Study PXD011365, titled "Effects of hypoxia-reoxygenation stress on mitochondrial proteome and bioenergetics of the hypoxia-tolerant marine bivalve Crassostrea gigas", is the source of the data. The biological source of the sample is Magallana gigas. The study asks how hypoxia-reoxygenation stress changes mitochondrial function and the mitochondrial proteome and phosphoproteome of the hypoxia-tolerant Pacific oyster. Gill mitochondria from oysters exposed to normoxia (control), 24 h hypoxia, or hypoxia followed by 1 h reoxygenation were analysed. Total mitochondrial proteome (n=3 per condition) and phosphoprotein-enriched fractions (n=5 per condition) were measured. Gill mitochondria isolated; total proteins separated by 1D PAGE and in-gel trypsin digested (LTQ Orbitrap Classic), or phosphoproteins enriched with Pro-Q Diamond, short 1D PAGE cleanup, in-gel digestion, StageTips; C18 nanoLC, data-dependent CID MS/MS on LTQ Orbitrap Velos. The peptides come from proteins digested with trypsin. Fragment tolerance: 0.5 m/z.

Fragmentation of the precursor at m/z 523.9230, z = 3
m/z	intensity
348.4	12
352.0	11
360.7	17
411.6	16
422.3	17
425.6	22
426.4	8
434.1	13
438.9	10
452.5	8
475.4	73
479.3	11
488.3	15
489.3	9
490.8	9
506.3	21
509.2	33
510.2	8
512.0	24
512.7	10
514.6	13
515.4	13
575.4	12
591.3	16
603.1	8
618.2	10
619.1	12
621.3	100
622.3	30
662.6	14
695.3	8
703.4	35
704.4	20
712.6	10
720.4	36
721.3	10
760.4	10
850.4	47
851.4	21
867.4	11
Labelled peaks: 360.7 -> y(7)++, 475.4 -> b(8)++, 488.3 -> y(5)-H2O, 506.3 -> y(5), 621.3 -> y(6), 622.3 -> y(6) 13C, 662.6 -> y(12)++, 703.4 -> b(6), 704.4 -> b(6) 13C, 712.6 -> b(13)++, 720.4 -> y(7), 721.3 -> y(7) 13C, 850.4 -> b(7), 851.4 -> b(7) 13C, 867.4 -> y(8)
Proposed sequence: VFINNDFVDSQSGK
Match confidence: 90%
Formula: C69H104N18O24 | Calculated monoisotopic mass: 1568.7471 Da | Mass error: +0.1 ppm | Matched intensity: 59% | Bond coverage: 6 of 13 | Protein: aldehyde dehydrogenase (NAD(+)) (CGI_10012671, K1QNT7) | Organism: Magallana gigas | Observed mass: 1568.747 Da | Order not fixed by the main ion series: V1-F2, I3-D6, S10-G13